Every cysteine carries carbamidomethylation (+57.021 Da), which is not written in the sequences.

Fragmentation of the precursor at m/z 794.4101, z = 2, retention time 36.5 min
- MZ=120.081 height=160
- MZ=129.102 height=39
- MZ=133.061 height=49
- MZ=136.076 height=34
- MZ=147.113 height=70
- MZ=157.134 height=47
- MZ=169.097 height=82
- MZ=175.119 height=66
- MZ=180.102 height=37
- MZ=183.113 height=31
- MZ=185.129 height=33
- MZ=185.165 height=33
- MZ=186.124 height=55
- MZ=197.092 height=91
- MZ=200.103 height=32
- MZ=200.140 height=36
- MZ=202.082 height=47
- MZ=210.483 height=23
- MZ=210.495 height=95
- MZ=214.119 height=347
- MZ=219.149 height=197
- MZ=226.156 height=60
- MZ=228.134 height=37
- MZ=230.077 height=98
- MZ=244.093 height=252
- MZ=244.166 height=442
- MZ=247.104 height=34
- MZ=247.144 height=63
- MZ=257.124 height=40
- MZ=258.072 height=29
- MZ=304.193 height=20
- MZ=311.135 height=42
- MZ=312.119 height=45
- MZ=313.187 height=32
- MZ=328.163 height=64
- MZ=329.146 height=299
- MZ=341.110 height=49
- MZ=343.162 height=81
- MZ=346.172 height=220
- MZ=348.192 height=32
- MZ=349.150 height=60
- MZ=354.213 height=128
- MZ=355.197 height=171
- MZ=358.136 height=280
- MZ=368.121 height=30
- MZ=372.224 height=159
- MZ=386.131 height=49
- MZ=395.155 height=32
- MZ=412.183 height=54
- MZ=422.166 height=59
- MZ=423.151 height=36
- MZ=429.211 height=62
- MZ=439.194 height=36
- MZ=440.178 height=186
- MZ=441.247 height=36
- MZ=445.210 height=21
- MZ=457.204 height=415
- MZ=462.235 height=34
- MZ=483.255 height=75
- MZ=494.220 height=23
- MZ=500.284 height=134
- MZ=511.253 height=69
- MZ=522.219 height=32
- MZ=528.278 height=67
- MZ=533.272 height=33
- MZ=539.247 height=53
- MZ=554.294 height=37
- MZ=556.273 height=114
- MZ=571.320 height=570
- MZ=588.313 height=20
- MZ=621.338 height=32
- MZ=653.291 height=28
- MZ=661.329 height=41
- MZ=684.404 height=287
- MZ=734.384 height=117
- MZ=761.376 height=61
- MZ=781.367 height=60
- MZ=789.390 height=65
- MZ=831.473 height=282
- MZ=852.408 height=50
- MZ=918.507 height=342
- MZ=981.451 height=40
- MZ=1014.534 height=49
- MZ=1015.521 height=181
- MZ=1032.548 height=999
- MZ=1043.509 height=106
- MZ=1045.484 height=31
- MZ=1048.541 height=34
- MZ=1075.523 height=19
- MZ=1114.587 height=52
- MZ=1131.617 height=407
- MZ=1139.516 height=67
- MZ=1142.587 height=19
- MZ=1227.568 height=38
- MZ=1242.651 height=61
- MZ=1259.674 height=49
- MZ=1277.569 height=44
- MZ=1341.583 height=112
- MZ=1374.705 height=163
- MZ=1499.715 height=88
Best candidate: VNDQVNSFIAQQPK
Conf.: confident, 99%
Mods: none | Calculated monoisotopic mass: 1586.8053 Da | Error: +0.2 ppm | Intensity explained: 76% | Cleavages seen: 12 of 13 | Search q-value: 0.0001 | Protein's organism: Synechocystis sp. | Order taken from the database: V1-N2
Annotated peaks: 120.081 imm(F), 129.102 y1-H2O, 147.113 y1, 157.134 int(IA-CO), 185.129 int(IA), 186.124 a2, 197.092 b2-NH3, 200.103 int(AQ), 200.140 int(QV-CO), 202.082 int(NS), 214.119 b2, 226.156 y2-H2O, 228.134 int(QV), 230.077 int(ND), 244.093 int(DQ), 244.166 y2, 257.124 int(QQ), 311.135 b3-H2O, 312.119 b3-NH3, 313.187 int(IAQ), 328.163 int(AQQ), 329.146 b3, 343.162 int(DQV), 348.192 int(SFI), 349.150 int(NSF), 354.213 y3-H2O, 355.197 y3-NH3, 358.136 int(NDQ), 372.224 y3, 429.211 a4, 439.194 b4-H2O, 440.178 b4-NH3, 441.247 int(IAQQ), 457.204 b4, 462.235 int(NSFI), 483.255 y4-NH3, 500.284 y4, 528.278 a5, 539.247 b5-NH3, 554.294 y5-NH3, 556.273 b5, 571.320 y5, 621.338 y11-H2O 2+, 653.291 b6-NH3, 684.404 y6, 831.473 y7, 918.507 y8, 1014.534 y9-H2O, 1015.521 y9-NH3, 1032.548 y9, 1114.587 y10-NH3, 1131.617 y10, 1242.651 y11-NH3, 1259.674 y11, 1374.705 y12

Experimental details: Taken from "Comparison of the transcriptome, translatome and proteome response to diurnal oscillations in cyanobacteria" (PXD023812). Organism(s): Synechocystis sp. PCC 6803 substr. GT-I. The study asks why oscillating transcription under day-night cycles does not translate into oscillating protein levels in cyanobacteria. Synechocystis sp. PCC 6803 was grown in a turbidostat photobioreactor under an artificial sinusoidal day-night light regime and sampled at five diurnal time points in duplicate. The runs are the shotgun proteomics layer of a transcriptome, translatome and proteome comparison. The sample: strain: PCC 6803 substrain GT-I; material: cells; medium: BG-11; setting: turbidostat photobioreactor, artificial day-night light regime, 7% CO2. Protein cleavage by trypsin. For these measurements the instrument was Q Exactive HF and fragmentation was done by HCD.